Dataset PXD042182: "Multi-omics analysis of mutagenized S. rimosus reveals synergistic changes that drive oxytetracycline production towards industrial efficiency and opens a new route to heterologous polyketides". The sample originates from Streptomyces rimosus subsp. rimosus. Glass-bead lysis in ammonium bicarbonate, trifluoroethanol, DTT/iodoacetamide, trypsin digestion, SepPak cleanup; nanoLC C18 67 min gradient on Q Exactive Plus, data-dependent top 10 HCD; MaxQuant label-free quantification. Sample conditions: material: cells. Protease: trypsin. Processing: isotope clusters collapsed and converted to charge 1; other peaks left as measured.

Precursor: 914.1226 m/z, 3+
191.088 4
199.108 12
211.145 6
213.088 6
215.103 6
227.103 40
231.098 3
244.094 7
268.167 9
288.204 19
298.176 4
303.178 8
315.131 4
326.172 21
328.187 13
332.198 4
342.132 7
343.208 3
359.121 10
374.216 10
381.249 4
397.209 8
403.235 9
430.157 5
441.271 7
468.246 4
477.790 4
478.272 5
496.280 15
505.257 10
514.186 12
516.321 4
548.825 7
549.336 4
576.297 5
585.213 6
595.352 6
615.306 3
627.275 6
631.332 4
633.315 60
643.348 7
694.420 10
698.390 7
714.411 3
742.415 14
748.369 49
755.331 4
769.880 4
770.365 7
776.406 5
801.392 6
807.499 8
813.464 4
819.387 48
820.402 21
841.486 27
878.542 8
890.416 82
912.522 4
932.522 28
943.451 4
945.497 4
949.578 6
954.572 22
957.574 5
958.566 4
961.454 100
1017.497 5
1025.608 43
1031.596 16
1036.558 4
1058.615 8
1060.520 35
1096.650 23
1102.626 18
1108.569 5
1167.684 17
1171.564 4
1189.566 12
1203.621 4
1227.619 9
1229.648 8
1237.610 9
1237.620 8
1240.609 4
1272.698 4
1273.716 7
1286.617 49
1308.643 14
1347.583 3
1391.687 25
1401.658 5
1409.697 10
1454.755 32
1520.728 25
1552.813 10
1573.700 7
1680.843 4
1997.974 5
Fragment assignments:
199.108: internal PE-CO
213.088: internal DP
215.103: internal DV
227.103: internal PE
244.094: internal AGD
268.167: internal PGL
303.178: y3
315.131: internal AAGD
326.172: internal PEV
328.187: internal LDV
342.132: internal DPE
359.121: internal AGDD
374.216: y4
381.249: internal PGLL
397.209: internal PEVA
441.271: internal LLDV
468.246: internal PEVAA
496.280: internal PGLLD
505.257: y5
576.297: y6
633.315: y7
643.348: b6
742.415: b7
819.387: y9
841.486: b8
890.416: y10
943.451: y11-H2O
954.572: b9
961.454: y11
1025.608: b10
1060.520: y12
1096.650: b11
1167.684: b12
1171.564: y13-H2O
1189.566: y13
1286.617: y14
1401.658: y15
1454.755: b15
1573.700: y17
1680.843: b17
Top hit: FPGLLDVVLAAAGDDPEVAAADGAMAGAR
ID confidence: 0.98
Competing matches: n/a
PTMs: none; Theoretical neutral mass: 2739.3538 Da; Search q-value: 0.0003; From protein: HTH-type transcriptional regulator YgaV (ygaV, A0ABY3ZC81); Position in protein: 88-116; Organism: Streptomyces rimosus; Observed mass: 2739.346 Da; Residues whose order the peaks leave open: F1-D6, G13-D14, A21-D22, G27-R29